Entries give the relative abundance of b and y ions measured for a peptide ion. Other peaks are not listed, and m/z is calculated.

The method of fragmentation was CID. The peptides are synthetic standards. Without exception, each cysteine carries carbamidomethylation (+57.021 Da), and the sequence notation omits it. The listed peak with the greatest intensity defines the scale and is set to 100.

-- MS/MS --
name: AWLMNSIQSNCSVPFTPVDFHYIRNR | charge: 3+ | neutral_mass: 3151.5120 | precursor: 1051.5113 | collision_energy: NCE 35
|Ion m/z|I|Ion|
|:-:|:-:|:-:|
|361.209|1|y5^2|
|371.208|2|b3|
|429.738|4|y6^2|
|445.263|1|y3|
|502.248|1|b4|
|503.272|9|y7^2|
|558.347|1|y4|
|560.786|4|y8^2|
|610.320|2|y9^2|
|616.291|2|b5|
|658.847|14|y10^2|
|703.323|2|b6|
|709.370|7|y11^2|
|721.410|2|y5|
|816.407|2|b7|
|831.431|100|y13^2|
|858.469|2|y6|
|880.965|4|y14^2|
|924.481|7|y15^2|
|944.466|4|b8|
|1004.497|6|y16^2|
|1005.538|13|y7|
|1031.498|9|b9|
|1061.518|4|y17^2|
|1105.034|11|y18^2|
|1120.565|1|y8|
|1145.541|1|b10|
|1169.063|27|y19^2|
|1216.562|3|b21^2|
|1219.633|1|y9|
|1225.605|10|y20^2|
|1269.121|11|y21^2|
|1298.093|12|b22^2|
|1305.571|2|b11|
|1316.686|2|y10|
|1326.143|27|y22^2|
|1354.635|1|b23^2|
|1391.663|20|y23^2|
|1392.604|16|b12|
|1417.734|2|y11|
|1432.686|2|b24^2|
|1448.205|6|y24^2|
|1489.707|3|b25^2|
|1491.672|6|b13|
|1564.802|1|y12|
|1588.725|1|b14|
|1661.855|1|y13|
|1735.793|1|b15|
|1760.923|1|y14|
|1836.841|1|b16|
|1847.955|1|y15|
|1933.894|1|b17|

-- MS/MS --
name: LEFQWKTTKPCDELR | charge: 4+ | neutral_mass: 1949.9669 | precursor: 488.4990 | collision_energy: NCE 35
|Ion m/z|I|Ion|
|:-:|:-:|:-:|
|175.119|14|y1|
|209.126|1|y3^2|
|243.134|100|b2|
|266.640|1|y4^2|
|288.203|11|y2|
|306.488|2|y7^3|
|340.171|3|y8^3|
|346.655|2|y5^2|
|388.213|5|b9^3|
|390.202|6|b3|
|395.182|23|y6^2|
|416.552|7|y10^3|
|416.721|7|b6^2|
|417.246|12|y3|
|420.564|5|b10^3|
|459.229|16|y7^2|
|467.245|15|b7^2|
|473.908|23|b11^3|
|512.250|4|b12^3|
|517.769|3|b8^2|
|518.261|6|b4|
|532.273|6|y4|
|560.277|52|y9^2|
|581.816|4|b9^2|
|592.959|14|b14^3|
|624.324|25|y10^2|
|630.343|2|b10^2|
|692.303|2|y5|
|704.340|6|b5|
|710.358|1|b11^2|
|717.364|48|y11^2|
|781.393|4|y12^2|
|789.356|14|y6|
|832.393|2|b13^2|
|832.435|2|b6|
|1018.499|1|y8|
|1034.531|1|b8|
|1119.546|1|y9|
|1162.625|1|b9|

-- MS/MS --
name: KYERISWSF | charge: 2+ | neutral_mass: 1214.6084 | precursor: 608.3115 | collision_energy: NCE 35
|Ion m/z|I|Ion|
|:-:|:-:|:-:|
|253.118|20|y2|
|289.158|1|b4^2|
|292.166|4|b2|
|345.700|1|b5^2|
|389.216|1|b6^2|
|398.211|1|y6^2|
|421.208|7|b3|
|439.198|7|y3|
|462.732|1|y7^2|
|482.256|45|b7^2|
|525.772|60|b8^2|
|526.230|25|y4|
|544.264|3|y8^2|
|577.309|16|b4|
|639.314|2|y5|
|690.393|20|b5|
|777.425|22|b6|
|795.415|22|y6|
|924.457|47|y7|
|963.505|27|b7|
|1050.537|7|b8|
|1087.521|100|y8|

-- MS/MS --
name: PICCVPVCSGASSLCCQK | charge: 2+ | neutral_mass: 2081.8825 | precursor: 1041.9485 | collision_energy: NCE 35
|Ion m/z|I|Ion|
|:-:|:-:|:-:|
|371.175|7|b3|
|435.202|1|y3|
|531.205|7|b4|
|549.239|1|y10^2|
|595.233|5|y4|
|629.255|1|y11^2|
|630.274|21|b5|
|678.789|1|y12^2|
|708.317|3|y5|
|727.315|3|y13^2|
|727.327|3|b6|
|776.849|1|y14^2|
|795.349|5|y6|
|826.395|6|b7|
|882.381|7|y7|
|953.418|2|y8|
|986.426|4|b8|
|993.422|1|y17^2|
|1010.439|6|y9|
|1073.458|2|b9|
|1097.471|8|y10|
|1130.479|1|b10|
|1201.516|4|b11|
|1257.502|14|y11|
|1288.548|2|b12|
|1356.570|2|y12|
|1375.580|1|b13|
|1453.623|100|y13|
|1488.664|2|b14|
|1552.692|5|y14|
|1648.695|2|b15|
|1712.722|4|y15|
|1808.726|1|b16|
|1872.753|1|y16|
|1936.784|1|b17|

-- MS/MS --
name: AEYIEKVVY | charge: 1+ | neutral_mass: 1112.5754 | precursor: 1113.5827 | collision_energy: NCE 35
|Ion m/z|I|Ion|
|:-:|:-:|:-:|
|364.150|5|b3|
|380.218|1|y3|
|477.234|5|b4|
|508.313|3|y4|
|606.277|14|b5|
|637.356|2|y5|
|734.372|11|b6|
|750.440|1|y6|
|833.440|94|b7|
|913.503|3|y7|
|932.509|100|b8|
|1042.546|1|y8|

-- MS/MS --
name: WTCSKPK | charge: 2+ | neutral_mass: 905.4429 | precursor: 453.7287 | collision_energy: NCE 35
|Ion m/z|I|Ion|
|:-:|:-:|:-:|
|147.113|2|y1|
|230.150|1|y4^2|
|244.166|18|y2|
|288.134|28|b2|
|310.165|3|y5^2|
|332.150|1|b5^2|
|360.689|3|y6^2|
|372.261|4|y3|
|380.676|3|b6^2|
|448.165|5|b3|
|459.293|10|y4|
|535.197|3|b4|
|619.323|100|y5|
|663.292|12|b5|
|720.371|29|y6|
|760.345|3|b6|

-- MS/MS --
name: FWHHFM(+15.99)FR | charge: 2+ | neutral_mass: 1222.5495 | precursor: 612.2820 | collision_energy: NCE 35
|Ion m/z|I|Ion|
|:-:|:-:|:-:|
|175.119|3|y1|
|304.640|1|b4^2|
|308.649|1|y4^2|
|322.187|5|y2|
|334.155|7|b2|
|377.179|15|y5^2|
|378.174|13|b5^2|
|445.708|100|y6^2|
|469.223|8|y3|
|471.214|32|b3|
|525.226|9|b7^2|
|538.748|13|y7^2|
|616.291|7|y4|
|753.350|52|y5|
|755.341|9|b5|
|890.409|22|y6|
|902.377|4|b6|
|1049.445|3|b7|
|1076.488|3|y7|

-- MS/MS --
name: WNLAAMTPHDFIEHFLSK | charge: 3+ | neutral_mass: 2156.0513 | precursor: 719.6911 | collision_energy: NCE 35
|Ion m/z|I|Ion|
|:-:|:-:|:-:|
|234.145|1|y2|
|247.652|1|y4^2|
|301.130|14|b2|
|316.182|1|y5^2|
|347.229|1|y3|
|414.214|10|b3|
|437.245|1|y7^2|
|485.251|5|b4|
|494.297|4|y4|
|510.779|1|y8^2|
|556.288|4|b5|
|568.293|1|y9^2|
|569.261|2|b10^2|
|631.356|2|y5|
|636.822|7|y10^2|
|642.795|2|b11^2|
|685.349|7|y11^2|
|699.337|7|b12^2|
|735.872|8|y12^2|
|760.399|1|y6|
|763.858|1|b13^2|
|788.376|1|b7|
|801.393|32|y13^2|
|832.388|2|b14^2|
|836.911|79|y14^2|
|872.430|99|y15^2|
|873.483|32|y7|
|905.922|8|b15^2|
|928.972|100|y16^2|
|962.464|2|b16^2|
|985.993|15|y17^2|
|1005.980|3|b17^2|
|1020.551|2|y8|
|1022.488|1|b9|
|1135.578|1|y9|
|1137.515|1|b10|
|1272.637|1|y10|
|1284.583|1|b11|
|1369.690|1|y11|
|1397.667|1|b12|
|1470.738|1|y12|